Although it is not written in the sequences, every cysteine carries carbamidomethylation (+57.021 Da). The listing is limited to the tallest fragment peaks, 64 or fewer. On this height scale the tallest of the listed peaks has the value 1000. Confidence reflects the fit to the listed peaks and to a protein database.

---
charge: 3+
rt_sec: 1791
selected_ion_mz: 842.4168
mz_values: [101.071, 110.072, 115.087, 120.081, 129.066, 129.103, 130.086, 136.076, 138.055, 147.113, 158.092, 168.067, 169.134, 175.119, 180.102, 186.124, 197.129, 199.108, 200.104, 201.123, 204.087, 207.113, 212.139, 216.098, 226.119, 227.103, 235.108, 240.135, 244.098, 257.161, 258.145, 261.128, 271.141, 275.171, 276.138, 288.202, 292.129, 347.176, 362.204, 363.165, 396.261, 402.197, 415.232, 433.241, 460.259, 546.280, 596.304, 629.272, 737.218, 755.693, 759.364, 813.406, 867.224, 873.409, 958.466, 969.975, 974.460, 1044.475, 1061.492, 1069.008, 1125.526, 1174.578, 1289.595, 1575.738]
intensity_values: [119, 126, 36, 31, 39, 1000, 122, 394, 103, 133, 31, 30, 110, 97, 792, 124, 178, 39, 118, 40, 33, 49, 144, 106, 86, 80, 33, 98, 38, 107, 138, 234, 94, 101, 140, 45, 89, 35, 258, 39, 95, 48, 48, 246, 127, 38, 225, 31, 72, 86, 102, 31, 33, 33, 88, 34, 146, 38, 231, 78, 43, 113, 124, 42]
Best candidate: IM[+15.9949]KAQAYQTGKDISTNYYASQK (0.99)
Modified residues: oxidation on M2
Theoretical neutral mass: 2524.2268 Da
Mass error: +0.7 ppm
Bond coverage: 14 of 21
Protein match: Endoplasmin (HSP90B1, P14625)
Location: 661-682
Species: Homo sapiens
Ions assigned: 147.113 [y1] | 275.171 [y2] | 362.204 [y3] | 433.241 [y4] | 596.304 [y5] | 759.364 [y6] | 873.409 [y7] | 974.460 [y8] | 1061.492 [y9] | 1174.578 [y10] | 1289.595 [y11] | 1069.008 [y19 2+] | 261.128 [b2] | 460.259 [b4] | 129.103 [y1-H2O] | 130.086 [y1-NH3] | 257.161 [y2-H2O] | 258.145 [y2-NH3] | 415.232 [y4-H2O] | 1044.475 [y9-NH3] | 197.129 [b2-CH4SO] | 396.261 [b4-CH4SO] | 271.141 [internal AQA] | 347.176 [internal M[+15.9949]KA] | 363.165 [internal QAY] | 402.197 [internal TGKD] | 101.071 [immonium Q] | 136.076 [immonium Y]

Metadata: The sample derives from Homo sapiens. Digestion protease: trypsin. Peptide fragmentation: HCD.